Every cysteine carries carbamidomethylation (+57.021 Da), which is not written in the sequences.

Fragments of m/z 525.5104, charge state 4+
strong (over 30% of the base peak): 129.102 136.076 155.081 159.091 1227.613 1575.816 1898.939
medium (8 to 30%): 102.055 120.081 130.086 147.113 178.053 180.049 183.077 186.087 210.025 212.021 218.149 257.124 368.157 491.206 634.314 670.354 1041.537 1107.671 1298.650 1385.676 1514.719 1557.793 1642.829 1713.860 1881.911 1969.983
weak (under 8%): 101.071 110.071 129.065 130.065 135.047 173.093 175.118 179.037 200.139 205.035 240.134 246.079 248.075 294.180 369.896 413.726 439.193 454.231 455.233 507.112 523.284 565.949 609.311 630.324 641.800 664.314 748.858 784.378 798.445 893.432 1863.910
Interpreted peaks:
147.113 y1
218.149 y2
523.284 y5
670.354 y6
798.445 y7
1041.537 y9
1227.613 y10
1298.650 y11
1385.676 y12
1514.719 y13
1642.829 y14
1713.860 y15
1898.939 y17
1969.983 y18
129.102 y1-H2O
130.086 y1-NH3
200.139 y2-H2O
748.858 y13-H2O 2+
183.077 b2-H2O
368.157 b4-H2O
439.193 b5-H2O
102.055 a1
173.093 a2
129.065 int(AG)
186.087 int(GQ)
257.124 int(AGQ)
101.071 imm Q
120.081 imm F
136.076 imm Y
159.091 imm W
Plausible peptides:
  EAGQAKESAWNEKFAAYAK | 0.99
Monoisotopic mass: 2098.0120 Da
Explained intensity: 63%
Cleavages seen: 14 of 18
Order not fixed by the main ion series: G3-Q4, N11-E12, A15-Y17

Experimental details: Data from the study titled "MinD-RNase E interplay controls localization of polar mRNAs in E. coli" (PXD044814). This sample is of Escherichia coli origin. Protease: trypsin. Recorded on Q Exactive Plus. Where isotope peaks gave a fragment's charge, it was converted to its singly charged m/z.